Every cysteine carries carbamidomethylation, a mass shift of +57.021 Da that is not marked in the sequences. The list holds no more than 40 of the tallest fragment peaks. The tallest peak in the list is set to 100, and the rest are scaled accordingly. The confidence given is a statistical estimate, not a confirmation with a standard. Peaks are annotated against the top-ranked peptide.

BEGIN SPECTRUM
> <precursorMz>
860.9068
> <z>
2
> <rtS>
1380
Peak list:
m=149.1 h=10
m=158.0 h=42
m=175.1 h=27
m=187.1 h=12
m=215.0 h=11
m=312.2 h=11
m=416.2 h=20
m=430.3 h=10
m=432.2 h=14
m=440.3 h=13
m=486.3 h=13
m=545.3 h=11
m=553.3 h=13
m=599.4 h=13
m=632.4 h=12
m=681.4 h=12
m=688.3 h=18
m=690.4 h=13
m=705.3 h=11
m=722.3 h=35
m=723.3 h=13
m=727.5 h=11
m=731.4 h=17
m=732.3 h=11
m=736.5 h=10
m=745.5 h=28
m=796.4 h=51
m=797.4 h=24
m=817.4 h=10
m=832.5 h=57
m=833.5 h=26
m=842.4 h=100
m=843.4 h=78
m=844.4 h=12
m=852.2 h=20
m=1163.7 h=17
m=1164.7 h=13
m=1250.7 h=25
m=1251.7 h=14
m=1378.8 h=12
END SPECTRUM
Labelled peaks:
* 175.1 = y1 +R
* 312.2 = y2 +H
* 440.3 = y3 +Q
* 553.3 = y4 +L
* 690.4 = y5 +H
* 1163.7 = y10
* 1250.7 = y11 +S
* 1378.8 = y12 +Q
* 215.0 = b2 +DV
* 705.3 = b13 2+
* 158.0 = y1-NH3
* 842.4 = b8-NH3
* 187.1 = a2
* 852.2 = prec-H2O 2+
* 1164.7 = y10 isotope
* 1251.7 = y11 isotope
Best match: DVQQSGEDATHLQHR
Confidence: secure, 99%
Modifications: none; Chemical formula: C69H109N25O27; Backbone bonds with an ion: 9 of 14; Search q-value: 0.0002; Species: Trypanosoma brucei; Neutral mass: 1719.799 Da; Stretches of unproven order: D1-V2, G6-T10

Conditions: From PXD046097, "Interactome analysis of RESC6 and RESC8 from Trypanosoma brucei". Sample: Trypanosoma brucei. The sample: strain: procyclic form 29-13; material: mitochondrial extract; extract: streptavidin pulldown of biotinylated proteins; genotype: RESC6-TurboID, RESC14 RNAi. enzyme=trypsin. Run on Orbitrap Fusion Lumos, fragmented with HCD. Low-resolution MS/MS; allow 0.5 m/z on fragment masses.